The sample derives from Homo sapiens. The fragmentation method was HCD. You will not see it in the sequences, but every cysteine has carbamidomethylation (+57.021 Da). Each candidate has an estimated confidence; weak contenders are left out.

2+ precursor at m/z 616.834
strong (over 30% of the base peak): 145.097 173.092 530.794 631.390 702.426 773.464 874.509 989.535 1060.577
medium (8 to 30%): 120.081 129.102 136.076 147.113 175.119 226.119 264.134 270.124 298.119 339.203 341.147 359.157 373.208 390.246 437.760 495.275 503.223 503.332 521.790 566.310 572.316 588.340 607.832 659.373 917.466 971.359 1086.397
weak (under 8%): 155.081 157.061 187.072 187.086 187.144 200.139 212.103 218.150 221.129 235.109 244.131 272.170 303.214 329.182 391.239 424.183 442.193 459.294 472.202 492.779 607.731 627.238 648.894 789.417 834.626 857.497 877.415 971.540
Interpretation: TAADTAAQISKR - 0.99
PTMs: none
Calculated monoisotopic mass: 1231.6521 Da
From protein: HLA class I histocompatibility antigen, alpha chain G (HLA-G, P17693)
Protein positions: 158-169
Neutral mass: 1231.653 Da
Order taken from the database: none
Ion assignments: {"175.119": "y1", "303.214": "y2", "390.246": "y3", "503.332": "y4", "631.390": "y5", "702.426": "y6", "773.464": "y7", "874.509": "y8", "437.760": "y8++", "989.535": "y9", "495.275": "y9++", "1060.577": "y10", "530.794": "y10++", "566.310": "y11++", "173.092": "b2", "244.131": "b3", "359.157": "b4", "521.790": "y10-H2O++", "155.081": "b2-H2O", "226.119": "b3-H2O", "341.147": "b4-H2O", "442.193": "b5-H2O", "145.097": "a2", "607.832": "precursor-H2O++", "187.072": "AD internal", "329.182": "QIS internal"}